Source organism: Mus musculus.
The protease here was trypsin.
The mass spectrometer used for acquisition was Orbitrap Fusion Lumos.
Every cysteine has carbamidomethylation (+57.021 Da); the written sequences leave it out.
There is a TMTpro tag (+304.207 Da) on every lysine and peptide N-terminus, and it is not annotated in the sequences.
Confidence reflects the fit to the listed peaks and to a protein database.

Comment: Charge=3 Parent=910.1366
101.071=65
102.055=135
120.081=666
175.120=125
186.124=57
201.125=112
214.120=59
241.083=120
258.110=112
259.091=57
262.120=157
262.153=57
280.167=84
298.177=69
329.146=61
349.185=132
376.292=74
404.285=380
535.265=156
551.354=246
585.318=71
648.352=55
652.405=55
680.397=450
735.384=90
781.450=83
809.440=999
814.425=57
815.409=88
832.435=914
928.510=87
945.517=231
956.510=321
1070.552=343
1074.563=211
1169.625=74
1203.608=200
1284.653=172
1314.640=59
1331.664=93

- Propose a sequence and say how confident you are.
  VFEEFNVDLQEELPSLWSSR, 0.99

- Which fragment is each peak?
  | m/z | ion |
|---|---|
| 175.120 | y1 |
| 262.153 | y2 |
| 349.185 | y3 |
| 535.265 | y4 |
| 648.352 | y5 |
| 735.384 | y6 |
| 832.435 | y7 |
| 945.517 | y8 |
| 1074.563 | y9 |
| 1203.608 | y10 |
| 1331.664 | y11 |
| 404.285 | b1 |
| 551.354 | b2 |
| 680.397 | b3 |
| 809.440 | b4 |
| 956.510 | b5 |
| 1070.552 | b6 |
| 1169.625 | b7 |
| 1284.653 | b8 |
| 814.425 | y7-H2O |
| 815.409 | y7-NH3 |
| 1314.640 | y11-NH3 |
| 376.292 | a1 |
| 652.405 | a3 |
| 781.450 | a4 |
| 928.510 | a5 |
| 186.124 | int NV-CO |
| 201.125 | int SL |
| 214.120 | int NV |
| 258.110 | int QE |
| 262.120 | int FN |
| 280.167 | int LPS-H2O |
| 298.177 | int LPS |
| 329.146 | int NVD |
| 101.071 | Imm-Q |
| 102.055 | Imm-E |
| 120.081 | Imm-F |

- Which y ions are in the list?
  y1, y2, y3, y4, y5, y6, y7, y8, y9, y10 and y11.

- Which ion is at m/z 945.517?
  That's y8 at m/z 945.517, in other words the last 8 residues (LPSLWSSR), charge 1+.

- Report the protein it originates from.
  Amphiphysin (Amph, Q7TQF7), residues 179 to 198 (not unique: other genes encoding it, 1).

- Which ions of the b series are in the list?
  b1, b2, b3, b4, b5, b6, b7 and b8.